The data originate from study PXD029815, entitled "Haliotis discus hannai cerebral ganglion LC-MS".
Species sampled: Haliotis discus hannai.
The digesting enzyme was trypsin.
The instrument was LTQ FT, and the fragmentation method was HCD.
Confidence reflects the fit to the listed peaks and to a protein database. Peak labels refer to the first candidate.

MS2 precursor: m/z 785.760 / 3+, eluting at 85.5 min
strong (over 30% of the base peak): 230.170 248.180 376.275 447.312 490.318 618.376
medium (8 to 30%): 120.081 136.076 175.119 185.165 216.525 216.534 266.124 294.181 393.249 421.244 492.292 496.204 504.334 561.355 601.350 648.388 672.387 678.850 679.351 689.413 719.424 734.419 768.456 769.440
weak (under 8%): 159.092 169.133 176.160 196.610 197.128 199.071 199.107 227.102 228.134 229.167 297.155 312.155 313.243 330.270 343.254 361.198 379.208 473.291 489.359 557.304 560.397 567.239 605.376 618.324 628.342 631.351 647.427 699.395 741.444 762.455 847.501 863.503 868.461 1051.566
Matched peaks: 230.17 tag ion, 376.28 y1, 447.31 y2, 734.42 b6, 492.29 b4, 266.12 b2, 647.43 y4, 847.50 b7, 560.40 y3, 379.21 b3, 863.50 y6, 605.38 b5, 762.46 y5, 1051.57 y8, 361.20 b3-H2O
Candidate sequences:
1. HQLIIEIDTLQGMTDSLAK(tmt) | 90%
Formula: C100[13C]4H176N25[15N]O33S
Theoretical neutral mass: 2354.2718 Da
Backbone bonds with an ion: 13 of 18
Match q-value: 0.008
From protein: Paramyosin (A0A286QYA2)
Protein positions: 144-162
Order not shown by the fragments: H1-Q2, D8-Q11, G12-M13